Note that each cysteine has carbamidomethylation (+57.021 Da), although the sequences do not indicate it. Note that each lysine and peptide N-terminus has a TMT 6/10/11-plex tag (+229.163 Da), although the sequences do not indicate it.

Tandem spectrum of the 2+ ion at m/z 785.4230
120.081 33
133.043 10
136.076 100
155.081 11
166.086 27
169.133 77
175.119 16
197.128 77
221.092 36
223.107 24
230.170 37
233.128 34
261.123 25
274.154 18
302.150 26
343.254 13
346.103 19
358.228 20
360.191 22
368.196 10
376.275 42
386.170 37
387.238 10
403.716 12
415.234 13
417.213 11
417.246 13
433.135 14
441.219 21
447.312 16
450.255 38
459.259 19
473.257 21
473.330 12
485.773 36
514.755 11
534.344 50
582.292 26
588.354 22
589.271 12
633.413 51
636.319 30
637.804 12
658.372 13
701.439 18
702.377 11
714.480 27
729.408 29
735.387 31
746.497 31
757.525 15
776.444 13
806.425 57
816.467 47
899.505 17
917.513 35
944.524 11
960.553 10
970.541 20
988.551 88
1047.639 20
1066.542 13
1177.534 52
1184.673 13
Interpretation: GVTTLDTAPVYGF
Chance of being right: 0.99
Also possible: none
Modifications: only the fixed ones | Chemical formula: C70[13C]4H113N14[15N]O22 | Monoisotopic mass: 1568.8289 Da | Matched intensity: 34% | Bonds covered: 8 of 12 | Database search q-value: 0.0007 | Source protein: Aldo/keto reductase (DQK91_07495, A0A6P1ZMS0) | Protein's organism: Oceanidesulfovibrio marinus | Neutral mass: 1568.831 Da | Order not shown by the fragments: G1-T4, P9-V10
Ions assigned: 136.076 -> imm(Y); 988.551 -> b8; 816.467 -> b6; 230.170 -> tag ion; 386.170 -> y3; 917.513 -> b7; 120.081 -> imm(F); 166.086 -> y1; 582.292 -> y5; 223.107 -> y2; 588.354 -> b4; 360.191 -> internal PVY; 970.541 -> b8-H2O; 701.439 -> b5; 899.505 -> b7-H2O; 1184.673 -> b10; 417.213 -> internal PVYG; 960.553 -> a8

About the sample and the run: organism=Oceanidesulfovibrio marinus. The sample: run type: fraction series; strain: CS1; material: cells. Protease: trypsin. For these measurements the instrument was Q Exactive Plus and fragmentation was done by HCD.